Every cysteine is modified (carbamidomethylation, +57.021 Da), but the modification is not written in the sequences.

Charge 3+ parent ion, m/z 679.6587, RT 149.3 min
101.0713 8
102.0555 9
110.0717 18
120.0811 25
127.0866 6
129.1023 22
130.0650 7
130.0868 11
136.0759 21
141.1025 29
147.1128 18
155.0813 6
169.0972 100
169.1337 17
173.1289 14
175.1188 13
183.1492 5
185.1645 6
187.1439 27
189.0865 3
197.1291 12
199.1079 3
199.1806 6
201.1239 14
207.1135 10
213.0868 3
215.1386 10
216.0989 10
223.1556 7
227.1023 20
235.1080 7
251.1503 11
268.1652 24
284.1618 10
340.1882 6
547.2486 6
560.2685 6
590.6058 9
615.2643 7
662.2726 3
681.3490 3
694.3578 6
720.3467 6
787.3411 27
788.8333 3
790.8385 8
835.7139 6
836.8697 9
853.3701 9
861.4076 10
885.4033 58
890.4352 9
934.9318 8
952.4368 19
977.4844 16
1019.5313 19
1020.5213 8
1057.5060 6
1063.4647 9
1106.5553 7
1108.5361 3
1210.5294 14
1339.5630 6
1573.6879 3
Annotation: 102.0555 (E immonium), 120.0811 (F immonium), 141.1025 (a2), 169.0972 (b2), 169.1337 (int VP-CO), 175.1188 (y1), 197.1291 (int VP), 207.1135 (int SF-CO), 235.1080 (int SF), 268.1652 (b3), 284.1618 (int PVS), 547.2486 (y4), 560.2685 (int PVSFE), 590.6058 (y15³⁺), 662.2726 (y5), 787.3411 (y13²⁺), 836.8697 (y14²⁺), 861.4076 (y7), 885.4033 (y15²⁺), 934.9318 (y16²⁺), 1063.4647 (y9), 1210.5294 (y10), 1339.5630 (y11), 1573.6879 (y13)
Best match: PAVPVSFEFSDAKDENER, 0.99
Formula: C89H133N23O32
Theoretical neutral mass: 2035.9487 Da
Taxon: Homo sapiens

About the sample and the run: Species: Homo sapiens. Sample details: material: cell line; strain: OVISE. MS/MS fragmentation: HCD.